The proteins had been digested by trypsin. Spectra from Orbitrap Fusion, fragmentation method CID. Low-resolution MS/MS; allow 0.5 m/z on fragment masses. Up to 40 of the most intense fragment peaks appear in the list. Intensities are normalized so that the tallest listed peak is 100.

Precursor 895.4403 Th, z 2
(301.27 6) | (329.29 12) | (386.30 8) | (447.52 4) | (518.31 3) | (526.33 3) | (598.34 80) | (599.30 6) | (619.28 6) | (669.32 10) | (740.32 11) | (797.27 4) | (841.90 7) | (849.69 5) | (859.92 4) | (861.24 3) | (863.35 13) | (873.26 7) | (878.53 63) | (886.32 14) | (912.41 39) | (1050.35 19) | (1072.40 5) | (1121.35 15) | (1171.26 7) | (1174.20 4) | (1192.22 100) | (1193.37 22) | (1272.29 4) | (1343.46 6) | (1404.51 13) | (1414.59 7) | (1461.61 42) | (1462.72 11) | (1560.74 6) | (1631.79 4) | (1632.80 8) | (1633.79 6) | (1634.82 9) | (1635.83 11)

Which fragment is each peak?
{"a1": 301.27, "b1": 329.29, "b2": 386.30, "y6": 518.31, "b4": 598.34, "b4 M+1": 599.30, "y7": 619.28, "b5": 669.32, "b6": 740.32, "b7": 797.27, "y9-NH3": 861.24, "y9": 878.53, "p-H2O 2+": 886.32, "b8": 912.41, "y11": 1050.35, "b9": 1072.40, "y12": 1121.35, "b10": 1171.26, "y13": 1192.22, "y13 M+1": 1193.37, "b11": 1272.29, "b12": 1343.46, "y15": 1404.51, "b13": 1414.59, "y16": 1461.61, "y16 M+1": 1462.72}

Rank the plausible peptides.
#1 [TMT6plex]-VGPDAAGDC[Carbamidomethyl]VTAASGGR (prob. 99%)

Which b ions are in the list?
b1, b2, b4, b5, b6, b7, b8, b9, b10, b11, b12 and b13.

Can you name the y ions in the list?
y6, y7, y9, y11, y12, y13, y15 and y16.

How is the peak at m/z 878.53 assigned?
m/z 878.53, ion y9, the last 9 residues (CVTAASGGR), charge 1+.

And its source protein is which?
Inactive phospholipase C-like protein 1 (PLCL1, Q15111), residues 25 to 41.